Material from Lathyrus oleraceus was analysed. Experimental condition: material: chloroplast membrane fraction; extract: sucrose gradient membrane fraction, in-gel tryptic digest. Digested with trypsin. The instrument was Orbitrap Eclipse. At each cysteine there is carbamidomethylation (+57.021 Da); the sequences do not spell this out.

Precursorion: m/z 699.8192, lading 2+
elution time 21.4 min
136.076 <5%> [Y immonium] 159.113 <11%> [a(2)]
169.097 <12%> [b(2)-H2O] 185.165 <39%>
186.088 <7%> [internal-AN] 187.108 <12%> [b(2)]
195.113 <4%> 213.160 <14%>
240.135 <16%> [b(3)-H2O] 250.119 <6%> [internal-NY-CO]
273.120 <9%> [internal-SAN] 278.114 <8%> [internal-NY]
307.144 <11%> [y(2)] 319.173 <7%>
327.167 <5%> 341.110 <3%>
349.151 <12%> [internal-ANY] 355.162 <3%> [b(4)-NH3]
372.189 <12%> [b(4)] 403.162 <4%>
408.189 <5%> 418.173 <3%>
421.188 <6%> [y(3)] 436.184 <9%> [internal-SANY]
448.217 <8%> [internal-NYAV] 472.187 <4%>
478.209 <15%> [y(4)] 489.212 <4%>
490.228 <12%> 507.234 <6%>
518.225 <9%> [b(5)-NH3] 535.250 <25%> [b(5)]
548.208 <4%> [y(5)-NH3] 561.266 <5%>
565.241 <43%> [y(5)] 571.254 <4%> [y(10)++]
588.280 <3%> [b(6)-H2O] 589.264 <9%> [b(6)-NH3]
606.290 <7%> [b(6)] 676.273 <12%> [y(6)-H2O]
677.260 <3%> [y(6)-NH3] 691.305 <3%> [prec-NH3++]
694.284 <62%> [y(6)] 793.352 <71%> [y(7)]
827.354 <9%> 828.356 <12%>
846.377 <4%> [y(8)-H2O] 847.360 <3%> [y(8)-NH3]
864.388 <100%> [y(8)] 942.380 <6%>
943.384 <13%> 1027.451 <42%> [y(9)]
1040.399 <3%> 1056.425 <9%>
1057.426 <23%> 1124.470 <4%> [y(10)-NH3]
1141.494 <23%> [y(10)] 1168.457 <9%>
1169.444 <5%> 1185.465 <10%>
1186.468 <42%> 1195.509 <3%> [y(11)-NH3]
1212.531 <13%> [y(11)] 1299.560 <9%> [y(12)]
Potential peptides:
#1 VSANYAVESGNCK [99%]
Theoretical neutral mass: 1397.6245 Da; Error: -0.5 ppm; Bonds covered: 11 of 12; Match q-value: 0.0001; Source protein: Outer envelope pore protein 24, chloroplastic (OEP24, O49929); Position in protein: 111-123; Taxon: Pisum sativum; Order not fixed by the main ion series: C12-K13